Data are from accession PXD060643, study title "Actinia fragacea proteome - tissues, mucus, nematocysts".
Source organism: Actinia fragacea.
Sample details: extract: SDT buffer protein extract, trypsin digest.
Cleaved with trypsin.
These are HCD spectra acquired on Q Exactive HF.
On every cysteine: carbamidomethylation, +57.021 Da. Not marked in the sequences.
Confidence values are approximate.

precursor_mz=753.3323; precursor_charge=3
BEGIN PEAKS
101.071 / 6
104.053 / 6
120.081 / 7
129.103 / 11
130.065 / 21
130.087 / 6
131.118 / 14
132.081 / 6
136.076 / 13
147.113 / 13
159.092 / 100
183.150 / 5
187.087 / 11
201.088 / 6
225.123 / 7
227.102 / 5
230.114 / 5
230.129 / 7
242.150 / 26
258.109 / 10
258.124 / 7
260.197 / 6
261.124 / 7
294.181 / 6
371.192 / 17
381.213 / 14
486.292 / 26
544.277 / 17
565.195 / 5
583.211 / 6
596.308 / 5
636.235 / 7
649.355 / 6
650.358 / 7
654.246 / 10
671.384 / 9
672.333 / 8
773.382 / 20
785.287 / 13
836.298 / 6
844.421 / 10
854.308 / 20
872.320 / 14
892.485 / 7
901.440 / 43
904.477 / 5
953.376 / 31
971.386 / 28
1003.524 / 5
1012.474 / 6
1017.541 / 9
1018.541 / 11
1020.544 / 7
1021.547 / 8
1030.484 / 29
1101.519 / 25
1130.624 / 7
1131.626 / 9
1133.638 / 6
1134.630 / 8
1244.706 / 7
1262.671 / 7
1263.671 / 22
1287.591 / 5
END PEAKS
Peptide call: ENSHDAMSVWAEGATQYSFK (prob. 0.99)
Molecular formula: C98H140N26O34S
Precursor mass error: +0.2 ppm
Bond coverage: 15 of 19
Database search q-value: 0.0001
Order taken from the database: E1-D5
Interpreted peaks: 159.092 immonium W, 901.440 y(8), 953.376 b(9)-H2O, 1030.484 y(9), 971.386 b(9), 1101.519 y(10), 854.308 b(8)-H2O, 773.382 y(6), 544.277 y(4), 872.320 b(8), 381.213 y(3), 136.076 immonium Y, 785.287 b(7), 147.113 y(1), 129.103 y(1)-H2O, 844.421 y(7), 654.246 b(6), 258.109 int AEG, 672.333 y(5), 636.235 b(6)-H2O, 258.124 int WA, 120.081 immonium F, 230.129 int WA-CO, 130.087 y(1)-NH3, 104.053 immonium M, 1012.474 y(9)-H2O, 294.181 y(2), 101.071 immonium Q, 201.088 int AE, 583.211 b(5), 230.114 int TQ, 1287.591 y(11), 565.195 b(5)-H2O